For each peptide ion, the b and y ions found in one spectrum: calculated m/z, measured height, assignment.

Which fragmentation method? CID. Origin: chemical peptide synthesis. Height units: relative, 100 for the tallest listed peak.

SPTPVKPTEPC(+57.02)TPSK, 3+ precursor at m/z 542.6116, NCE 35
185.092: 4 = b2+
286.140: 3 = b3+
345.168: 19 = y6++
460.213: 4 = y8++
469.253: 21 = b9++
508.740: 3 = y9++
572.787: 3 = y10++
592.276: 1 = y5+
622.321: 7 = y11++
670.848: 100 = y12++
689.329: 24 = y6+
696.845: 3 = b13++
707.409: 1 = b7+
721.371: 35 = y13++
769.898: 1 = y14++
937.499: 4 = b9+
1016.472: 3 = y9+

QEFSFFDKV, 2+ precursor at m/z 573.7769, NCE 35
246.181: 16 = y2+
258.108: 11 = b2+
361.208: 43 = y3+
405.177: 11 = b3+
445.226: 30 = y7++
492.209: 2 = b4+
508.277: 100 = y4+
509.748: 2 = y8++
515.237: 10 = b8++
639.277: 4 = b5+
655.345: 44 = y5+
742.377: 55 = y6+
786.346: 5 = b6+
889.445: 41 = y7+
901.373: 12 = b7+
1018.488: 1 = y8+
1029.468: 4 = b8+

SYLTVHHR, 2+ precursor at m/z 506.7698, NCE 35
175.119: 21 = y1+
251.103: 45 = b2+
274.656: 7 = y4++
312.178: 48 = y2+
325.180: 18 = y5++
364.187: 13 = b3+
381.722: 96 = y6++
419.714: 4 = b7++
449.237: 100 = y3+
463.254: 18 = y7++
465.234: 16 = b4+
548.305: 43 = y4+
564.303: 4 = b5+
649.353: 98 = y5+
701.362: 28 = b6+
762.437: 50 = y6+
838.421: 24 = b7+